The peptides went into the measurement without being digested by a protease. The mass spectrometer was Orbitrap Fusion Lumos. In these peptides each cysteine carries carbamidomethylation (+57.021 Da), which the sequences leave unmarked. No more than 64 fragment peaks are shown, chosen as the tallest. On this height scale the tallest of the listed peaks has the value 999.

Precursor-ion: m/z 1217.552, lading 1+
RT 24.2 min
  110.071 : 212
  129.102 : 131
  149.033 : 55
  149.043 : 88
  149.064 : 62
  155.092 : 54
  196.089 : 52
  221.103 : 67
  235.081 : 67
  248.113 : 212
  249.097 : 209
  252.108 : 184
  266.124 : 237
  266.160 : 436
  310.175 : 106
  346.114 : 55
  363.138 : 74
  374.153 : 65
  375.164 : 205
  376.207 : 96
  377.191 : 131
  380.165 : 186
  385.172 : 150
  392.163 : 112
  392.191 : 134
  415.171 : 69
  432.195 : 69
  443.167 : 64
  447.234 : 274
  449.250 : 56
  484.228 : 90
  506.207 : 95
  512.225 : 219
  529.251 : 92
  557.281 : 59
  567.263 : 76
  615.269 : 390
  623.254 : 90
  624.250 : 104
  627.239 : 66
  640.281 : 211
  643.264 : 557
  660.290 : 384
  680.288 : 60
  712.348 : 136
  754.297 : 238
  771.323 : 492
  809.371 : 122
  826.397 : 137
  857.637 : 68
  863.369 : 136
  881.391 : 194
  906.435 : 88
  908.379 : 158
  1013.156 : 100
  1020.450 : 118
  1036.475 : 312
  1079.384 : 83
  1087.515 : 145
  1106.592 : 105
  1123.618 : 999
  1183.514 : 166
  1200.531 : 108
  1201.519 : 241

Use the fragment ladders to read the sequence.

With m/z 1217.552 and charge 1+, the precursor has a neutral mass of 1216.545 Da.

y-ion series, C-terminus onward, starting at 19.018 (water plus a proton):
y2 310.175: +291.157 = possibly K + Y (order not shown)
y3 447.234: +137.059 = H
y5 712.348: +265.114 = possibly H + Q (order not shown)
y6 826.397: +114.049 = N
Whole peptide (MH+) minus the last y ion: 391.15 = a gap, not read here

b series, reading in from the N-terminus, initial value a proton (1.007):
b? 392.163: +391.156 = a gap, not read here
b? 506.207: +114.044 = N
b? 643.264: +137.057 = H
b? 771.323: +128.059 = Q
b? 908.379: +137.056 = H
b? 1036.475: +128.096 = K
The last b ion falls 163.07 short of MH+ minus water, which corresponds to Y

So far the sequence reads (391.156 Da)NHQHKY, with masses in place of the unread parts.

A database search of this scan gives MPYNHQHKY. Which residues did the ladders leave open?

The gap of 391.156 is MPY, calculated 391.157.
The peptide's calculated mass is 1216.545 Da.

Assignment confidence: 99%
Peak annotations: y2 (310.175), y3 (447.234), y5 (712.348), y6 (826.397), b3 (392.163), b4 (506.207), b5 (643.264), b6 (771.323), b7 (908.379), b8 (1036.475), y4-H2O (557.281), y6-NH3 (809.371), b6-NH3 (754.297), a5 (615.269), prec-NH3 (1200.531), internal PYN (375.164), internal NHQ (380.165), internal YNH (415.171), internal PYNH (512.225), internal PYNHQ (640.281), imm(H) (110.071)